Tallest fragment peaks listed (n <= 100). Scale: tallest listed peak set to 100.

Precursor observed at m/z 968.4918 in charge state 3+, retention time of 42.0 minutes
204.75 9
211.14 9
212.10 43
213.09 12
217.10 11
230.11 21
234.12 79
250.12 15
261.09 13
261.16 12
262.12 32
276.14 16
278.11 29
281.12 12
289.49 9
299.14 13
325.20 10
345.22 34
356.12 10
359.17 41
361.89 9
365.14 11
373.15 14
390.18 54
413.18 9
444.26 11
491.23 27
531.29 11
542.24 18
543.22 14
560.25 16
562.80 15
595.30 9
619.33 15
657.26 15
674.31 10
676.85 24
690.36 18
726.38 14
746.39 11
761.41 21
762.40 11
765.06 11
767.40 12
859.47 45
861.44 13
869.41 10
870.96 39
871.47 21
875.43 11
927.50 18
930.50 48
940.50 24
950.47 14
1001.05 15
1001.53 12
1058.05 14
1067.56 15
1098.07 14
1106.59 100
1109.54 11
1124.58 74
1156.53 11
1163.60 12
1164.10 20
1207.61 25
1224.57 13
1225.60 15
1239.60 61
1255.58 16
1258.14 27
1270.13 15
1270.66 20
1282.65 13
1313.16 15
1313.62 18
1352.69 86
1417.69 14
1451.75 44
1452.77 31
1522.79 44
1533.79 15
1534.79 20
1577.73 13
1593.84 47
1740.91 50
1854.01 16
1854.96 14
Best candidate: NFQTSNPNFLFAAVIDGHAGGTIADVAR (0.99)
Mods: none; Formula: C129H195N37O40; Theoretical neutral mass: 2902.4362 Da; Mass error: +6.0 ppm; Order not fixed by the main ion series: N1-F2, G20-I23, A24-D25, V26-R28
Identified fragments: y22²⁺ at 1106.59, y14 at 1352.69, a2 at 234.12, y12 at 1124.58, y13 at 1239.60, b3 at 390.18, y18 at 1740.91, y10 at 930.50, y17 at 1593.84, y9 at 859.47, y16 at 1522.79, y15 at 1451.75, internal NP at 212.10, internal PNF at 359.17, y18²⁺ at 870.96, y3 at 345.22, b2 at 262.12, b4 at 491.23, y14²⁺ at 676.85, internal QT at 230.11, y23²⁺ M+1 at 1164.10, y19²⁺ at 927.50, internal PNFLFA at 690.36, internal FQ at 276.14, y19 at 1854.01, b5-H2O at 560.25, y26-NH3²⁺ at 1313.16, y11 at 1067.56, y20²⁺ at 1001.05, internal PNFLF at 619.33, y12²⁺ at 562.80, y21²⁺ at 1058.05, y15²⁺ at 726.38, y22-NH3²⁺ at 1098.07, b3-NH3 at 373.15, internal SNP at 299.14, internal FL at 261.16, internal SNP-H2O at 281.12, y23²⁺ at 1163.60, y5 at 531.29, internal SNPN at 413.18

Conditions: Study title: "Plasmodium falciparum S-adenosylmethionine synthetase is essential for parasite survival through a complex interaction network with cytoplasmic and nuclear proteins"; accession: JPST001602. The protein sample was treated with trypsin for digestion. The data were collected using HCD fragmentation.